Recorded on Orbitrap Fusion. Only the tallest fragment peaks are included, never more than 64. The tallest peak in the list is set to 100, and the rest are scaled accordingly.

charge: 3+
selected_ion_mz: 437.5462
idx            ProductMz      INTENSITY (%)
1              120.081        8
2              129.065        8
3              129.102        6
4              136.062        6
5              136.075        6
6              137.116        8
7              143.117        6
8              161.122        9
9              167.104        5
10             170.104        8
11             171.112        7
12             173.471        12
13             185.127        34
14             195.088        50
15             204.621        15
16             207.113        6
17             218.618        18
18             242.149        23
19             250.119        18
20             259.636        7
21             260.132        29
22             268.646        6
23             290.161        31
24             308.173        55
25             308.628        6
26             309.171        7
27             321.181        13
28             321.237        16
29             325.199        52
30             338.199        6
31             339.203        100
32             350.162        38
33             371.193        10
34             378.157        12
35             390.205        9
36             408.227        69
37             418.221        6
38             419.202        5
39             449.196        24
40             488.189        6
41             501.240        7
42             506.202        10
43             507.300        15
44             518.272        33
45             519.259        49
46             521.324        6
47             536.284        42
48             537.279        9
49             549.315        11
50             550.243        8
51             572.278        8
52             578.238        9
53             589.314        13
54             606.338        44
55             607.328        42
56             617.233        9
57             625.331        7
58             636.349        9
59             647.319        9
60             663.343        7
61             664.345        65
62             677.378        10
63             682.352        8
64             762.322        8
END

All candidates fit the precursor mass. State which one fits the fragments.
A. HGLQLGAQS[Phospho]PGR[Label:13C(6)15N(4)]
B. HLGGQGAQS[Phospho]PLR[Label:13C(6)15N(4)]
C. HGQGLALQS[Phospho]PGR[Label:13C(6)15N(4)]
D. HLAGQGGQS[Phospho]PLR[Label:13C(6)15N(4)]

Option: A; peptide: HGLQLGAQS[Phospho]PGR[Label:13C(6)15N(4)].

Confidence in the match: 99%
What each peak is:
ion	m/z
y1	185.127
y2	242.149
y3	339.203
y3^2	170.104
y4	506.202
y7	762.322
b2	195.088
b3	308.173
b4^2	218.618
b5	549.315
b6	606.338
b7	677.378
y4-H3PO4	408.227
y4-H2O	488.189
y5-H3PO4	536.284
y5-NH3	617.233
y5-H3PO4^2	268.646
y5-H2O^2	308.628
y6-H3PO4	607.328
y7-H3PO4	664.345
b3-H2O	290.161
b4-H2O	418.221
b4-NH3	419.202
b6-NH3	589.314
a5	521.324
int GA	129.065
int GL-CO	143.117
int GL	171.112
b3 13C	309.171
y5-H3PO4 13C	537.279